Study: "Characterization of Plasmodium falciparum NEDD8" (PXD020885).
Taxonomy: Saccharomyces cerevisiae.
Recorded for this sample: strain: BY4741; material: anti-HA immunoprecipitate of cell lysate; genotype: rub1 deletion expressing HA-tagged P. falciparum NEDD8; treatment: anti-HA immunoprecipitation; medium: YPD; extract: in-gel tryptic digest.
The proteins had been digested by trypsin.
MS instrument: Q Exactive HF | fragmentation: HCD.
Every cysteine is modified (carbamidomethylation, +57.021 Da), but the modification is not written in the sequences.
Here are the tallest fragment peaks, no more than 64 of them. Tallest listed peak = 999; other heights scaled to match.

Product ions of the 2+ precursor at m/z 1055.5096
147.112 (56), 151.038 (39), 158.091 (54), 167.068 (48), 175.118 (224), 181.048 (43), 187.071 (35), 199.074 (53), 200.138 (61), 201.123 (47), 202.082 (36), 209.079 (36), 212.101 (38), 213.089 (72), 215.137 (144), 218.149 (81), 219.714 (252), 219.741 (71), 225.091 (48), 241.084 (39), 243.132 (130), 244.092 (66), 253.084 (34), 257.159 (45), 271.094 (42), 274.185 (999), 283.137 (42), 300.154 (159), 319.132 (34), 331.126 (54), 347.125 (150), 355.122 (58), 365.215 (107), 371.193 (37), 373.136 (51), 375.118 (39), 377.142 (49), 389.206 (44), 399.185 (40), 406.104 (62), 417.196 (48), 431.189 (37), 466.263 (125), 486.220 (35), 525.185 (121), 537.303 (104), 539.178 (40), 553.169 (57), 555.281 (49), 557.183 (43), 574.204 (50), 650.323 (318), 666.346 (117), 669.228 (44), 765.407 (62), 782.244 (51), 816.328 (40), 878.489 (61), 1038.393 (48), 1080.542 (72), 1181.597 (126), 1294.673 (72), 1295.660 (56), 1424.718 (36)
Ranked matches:
* IEGADSNELTSDIVEATFAK | secure, 99%
Mods: none | Elemental formula: C90H144N22O36 | Precursor mass error: -3.2 ppm | Bonds covered: 15 of 19 | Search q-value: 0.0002 | Species: Saccharomyces cerevisiae | Measured neutral mass: 2109.005 Da | Order not shown by the fragments: I1-E2, S6-E8, S11-D12
Peak assignments: y1 147.112, y2-18 200.138, y2-17 201.123, a2 215.137, y2 218.149, b2 243.132, GAD internal 244.092, b3 300.154, y3 365.215, b4 371.193, EGAD internal 373.136, LTSD internal 417.196, y4 466.263, b5 486.220, y5 537.303, y6 666.346, y7 765.407, b8 816.328, y8 878.489, y10 1080.542, y11 1181.597, y12 1294.673